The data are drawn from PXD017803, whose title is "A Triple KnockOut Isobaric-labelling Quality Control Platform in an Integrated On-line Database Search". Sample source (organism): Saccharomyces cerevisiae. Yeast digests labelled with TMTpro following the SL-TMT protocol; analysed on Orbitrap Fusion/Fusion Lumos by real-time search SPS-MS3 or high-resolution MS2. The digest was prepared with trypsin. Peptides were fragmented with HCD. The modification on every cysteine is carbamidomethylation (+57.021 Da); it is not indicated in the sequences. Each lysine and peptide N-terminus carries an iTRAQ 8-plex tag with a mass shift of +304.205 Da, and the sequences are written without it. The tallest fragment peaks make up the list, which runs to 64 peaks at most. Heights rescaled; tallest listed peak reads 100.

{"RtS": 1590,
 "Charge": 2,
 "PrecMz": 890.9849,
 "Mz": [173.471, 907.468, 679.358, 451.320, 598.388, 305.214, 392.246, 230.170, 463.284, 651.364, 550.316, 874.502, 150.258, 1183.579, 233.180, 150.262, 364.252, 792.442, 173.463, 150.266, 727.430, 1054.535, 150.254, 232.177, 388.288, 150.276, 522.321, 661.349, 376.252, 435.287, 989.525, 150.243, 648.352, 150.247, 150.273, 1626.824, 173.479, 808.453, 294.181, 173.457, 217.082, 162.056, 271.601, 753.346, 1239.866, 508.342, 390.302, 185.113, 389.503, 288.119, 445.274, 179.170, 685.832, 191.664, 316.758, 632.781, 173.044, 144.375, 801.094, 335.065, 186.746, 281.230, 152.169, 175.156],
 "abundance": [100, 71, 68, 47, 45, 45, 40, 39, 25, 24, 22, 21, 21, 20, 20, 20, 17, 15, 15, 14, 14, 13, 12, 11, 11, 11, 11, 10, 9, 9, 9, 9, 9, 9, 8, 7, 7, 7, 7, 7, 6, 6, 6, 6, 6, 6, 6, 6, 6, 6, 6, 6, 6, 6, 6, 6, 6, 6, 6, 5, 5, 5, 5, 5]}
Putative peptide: SASEIDFEFK
Match confidence: 99%
Modifications: only the fixed ones
Bonds covered: 9 of 9
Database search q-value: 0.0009
From protein: Acetyl-CoA carboxylase (ACC1, Q00955)
Position in protein: 428-437
Termini: one end was not made by the enzyme
Residues whose order the peaks leave open: none
Peak annotations: [(907.468, "b6+"), (679.358, "b4+"), (451.320, "y1+"), (598.388, "y2+"), (305.214, "tag ion"), (392.246, "b1+"), (463.284, "b2+"), (651.364, "a4+"), (550.316, "b3+"), (874.502, "y4+"), (1183.579, "b8+"), (364.252, "a1+"), (792.442, "b5+"), (727.430, "y3+"), (1054.535, "b7+"), (522.321, "a3+"), (661.349, "b4-H2O+"), (435.287, "a2+"), (989.525, "y5+"), (217.082, "int SE"), (288.119, "int ASE"), (445.274, "b2-H2O+")]